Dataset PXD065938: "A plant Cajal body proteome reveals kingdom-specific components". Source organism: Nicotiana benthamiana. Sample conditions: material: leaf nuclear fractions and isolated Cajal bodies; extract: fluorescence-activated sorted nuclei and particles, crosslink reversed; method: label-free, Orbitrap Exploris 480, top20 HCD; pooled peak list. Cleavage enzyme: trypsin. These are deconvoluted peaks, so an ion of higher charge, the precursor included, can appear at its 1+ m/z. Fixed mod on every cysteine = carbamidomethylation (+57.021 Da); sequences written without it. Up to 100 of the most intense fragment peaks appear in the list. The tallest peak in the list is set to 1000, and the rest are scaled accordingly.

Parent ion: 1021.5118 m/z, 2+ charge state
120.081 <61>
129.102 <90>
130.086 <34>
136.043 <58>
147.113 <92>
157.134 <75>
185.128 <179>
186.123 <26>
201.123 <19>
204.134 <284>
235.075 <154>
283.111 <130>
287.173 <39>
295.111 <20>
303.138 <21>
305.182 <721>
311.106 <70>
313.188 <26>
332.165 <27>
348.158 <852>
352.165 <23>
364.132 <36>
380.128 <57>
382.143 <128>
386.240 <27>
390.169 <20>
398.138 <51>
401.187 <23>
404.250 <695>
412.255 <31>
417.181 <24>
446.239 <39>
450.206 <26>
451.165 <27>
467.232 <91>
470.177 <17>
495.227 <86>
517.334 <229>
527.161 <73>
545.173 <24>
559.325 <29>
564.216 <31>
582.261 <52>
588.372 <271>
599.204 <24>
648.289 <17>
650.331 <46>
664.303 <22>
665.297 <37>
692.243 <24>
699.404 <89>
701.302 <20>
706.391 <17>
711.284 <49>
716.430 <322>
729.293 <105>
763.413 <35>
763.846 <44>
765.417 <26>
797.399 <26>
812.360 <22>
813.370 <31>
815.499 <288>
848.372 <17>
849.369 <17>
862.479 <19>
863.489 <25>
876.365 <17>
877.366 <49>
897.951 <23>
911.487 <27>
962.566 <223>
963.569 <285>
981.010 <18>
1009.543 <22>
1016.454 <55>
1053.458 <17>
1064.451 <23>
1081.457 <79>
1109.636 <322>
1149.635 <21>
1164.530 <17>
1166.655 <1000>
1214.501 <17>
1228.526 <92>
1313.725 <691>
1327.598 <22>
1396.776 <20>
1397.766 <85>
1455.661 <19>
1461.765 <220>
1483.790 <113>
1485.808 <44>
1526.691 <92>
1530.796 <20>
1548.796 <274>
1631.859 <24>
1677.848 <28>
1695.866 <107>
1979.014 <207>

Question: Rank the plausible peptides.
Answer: LAMFSMFGFFFQAIVTGK
How sure: very likely

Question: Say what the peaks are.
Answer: imm F at 120.08, y1-H2O at 129.10, y1-NH3 at 130.09, y1 at 147.11, a2 at 157.13, b2 at 185.13, y2-H2O at 186.12, y2 at 204.13, y3-H2O at 287.17, y3 at 305.18, internal QAI at 313.19, internal FGF at 352.17, y4-H2O at 386.24, y4 at 404.25, internal QAIV at 412.26, y5 at 517.33, y6 at 588.37, y7-NH3 at 699.40, y7 at 716.43

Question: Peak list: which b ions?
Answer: b2.